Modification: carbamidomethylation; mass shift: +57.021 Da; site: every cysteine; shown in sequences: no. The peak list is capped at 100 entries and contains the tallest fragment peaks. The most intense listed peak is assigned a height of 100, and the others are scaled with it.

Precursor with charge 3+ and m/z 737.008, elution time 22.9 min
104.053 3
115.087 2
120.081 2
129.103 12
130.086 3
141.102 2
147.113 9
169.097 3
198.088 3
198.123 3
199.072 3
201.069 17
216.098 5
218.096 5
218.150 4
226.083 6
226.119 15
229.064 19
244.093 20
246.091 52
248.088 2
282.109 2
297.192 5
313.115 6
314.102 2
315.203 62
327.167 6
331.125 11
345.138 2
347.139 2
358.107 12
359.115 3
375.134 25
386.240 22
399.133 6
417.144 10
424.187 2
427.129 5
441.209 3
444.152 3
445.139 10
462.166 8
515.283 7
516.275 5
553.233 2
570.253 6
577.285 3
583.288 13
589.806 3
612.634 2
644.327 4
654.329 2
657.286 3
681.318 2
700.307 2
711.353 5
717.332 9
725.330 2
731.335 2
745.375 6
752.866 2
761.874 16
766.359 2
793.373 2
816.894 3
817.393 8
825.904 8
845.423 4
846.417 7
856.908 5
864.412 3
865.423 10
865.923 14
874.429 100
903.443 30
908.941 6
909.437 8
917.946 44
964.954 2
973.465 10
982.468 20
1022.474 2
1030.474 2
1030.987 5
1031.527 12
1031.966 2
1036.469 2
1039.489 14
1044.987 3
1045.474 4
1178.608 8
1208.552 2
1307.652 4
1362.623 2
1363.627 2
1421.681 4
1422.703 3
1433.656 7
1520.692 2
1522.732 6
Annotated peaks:
  874.429 y16²⁺
  315.203 y3
  246.091 b2
  917.946 y17²⁺
  903.443 y9
  375.134 b3
  386.240 y4
  244.093 internal-NE
  982.468 y18²⁺
  229.064 b2-NH3
  761.874 y14²⁺
  226.119 internal-PQ
  865.923 y16-NH3²⁺
  1039.489 y19²⁺
  129.103 y1-H2O
  358.107 b3-NH3
  331.125 internal-NES
  865.423 y16-H2O²⁺
  445.139 b4-NH3
  973.465 y18-H2O²⁺
  147.113 y1
  1178.608 y11
  817.393 y15-NH3²⁺
  909.437 y17-NH3²⁺
  462.166 b4
  825.904 y15²⁺
  515.283 y5
  846.417 y8
  226.083 internal-NE-H2O
  570.253 internal-PQTNE
  1522.732 y14
  745.375 y7
  313.115 internal-NES-H2O
  908.941 y17-H2O²⁺
  327.167 internal-PQT
  218.096 a2
  216.098 internal-TN
  516.275 y10²⁺
  711.353 y13²⁺
  297.192 y3-H2O
  644.327 y6
  218.150 y2
  1421.681 y13
  1307.652 y12
  169.097 internal-AP
  130.086 y1-NH3
  441.209 internal-PQTN
  104.053 imm M
  444.152 b4-H2O
  198.088 internal-TN-H2O
  589.806 y11²⁺
  816.894 y15-H2O²⁺
  198.123 internal-PQ-CO
  345.138 internal-TNE
  752.866 y14-H2O²⁺
  1030.474 y19-H2O²⁺
  347.139 a3
  731.335 precursor-NH3³⁺
  141.102 internal-AP-CO
  120.081 imm F
  654.329 y12²⁺
Rank 1: MNESPQTNEFKGTTEEAPAK [0.99]
PTMs: none | Backbone bonds with an ion: 19 of 19

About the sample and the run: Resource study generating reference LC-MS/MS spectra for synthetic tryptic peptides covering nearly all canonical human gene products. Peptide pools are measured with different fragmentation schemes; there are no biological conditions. Sample conditions: run type: standard. Fragmentation technique: HCD. The peptides are synthetic standards.